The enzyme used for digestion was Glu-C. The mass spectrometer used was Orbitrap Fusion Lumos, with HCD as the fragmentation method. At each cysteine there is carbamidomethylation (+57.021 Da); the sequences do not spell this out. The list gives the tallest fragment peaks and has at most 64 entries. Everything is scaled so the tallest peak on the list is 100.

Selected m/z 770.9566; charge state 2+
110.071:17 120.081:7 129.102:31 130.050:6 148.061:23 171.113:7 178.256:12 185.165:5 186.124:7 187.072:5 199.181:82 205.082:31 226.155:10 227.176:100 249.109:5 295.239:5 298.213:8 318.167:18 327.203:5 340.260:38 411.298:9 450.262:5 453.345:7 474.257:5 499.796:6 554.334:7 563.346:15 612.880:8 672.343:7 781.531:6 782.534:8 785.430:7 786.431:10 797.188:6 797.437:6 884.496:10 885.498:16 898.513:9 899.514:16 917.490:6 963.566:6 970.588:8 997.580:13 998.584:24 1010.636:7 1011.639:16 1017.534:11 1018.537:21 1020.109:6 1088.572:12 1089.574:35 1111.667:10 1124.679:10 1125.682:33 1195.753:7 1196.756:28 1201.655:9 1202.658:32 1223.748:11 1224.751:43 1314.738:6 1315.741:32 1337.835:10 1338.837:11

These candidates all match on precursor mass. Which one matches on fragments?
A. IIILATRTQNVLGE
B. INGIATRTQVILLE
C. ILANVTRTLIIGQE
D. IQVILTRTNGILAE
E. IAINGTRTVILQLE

The answer is A.

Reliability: 0.99
Explained peaks: 148.061 -> y_1; 205.082 -> y_2; 318.167 -> y_3; 1017.534 -> y_9; 1088.572 -> y_10; 1201.655 -> y_11; 1314.738 -> y_12; 227.176 -> b_2; 340.260 -> b_3; 453.345 -> b_4; 781.531 -> b_7; 1010.636 -> b_9; 1124.679 -> b_10; 1223.748 -> b_11; 130.050 -> y_1-H2O; 187.072 -> y_2-H2O; 554.334 -> b_10-NH3++; 199.181 -> a_2; 1195.753 -> a_11; 298.213 -> internal ILA; 327.203 -> internal NVL; 411.298 -> internal IILA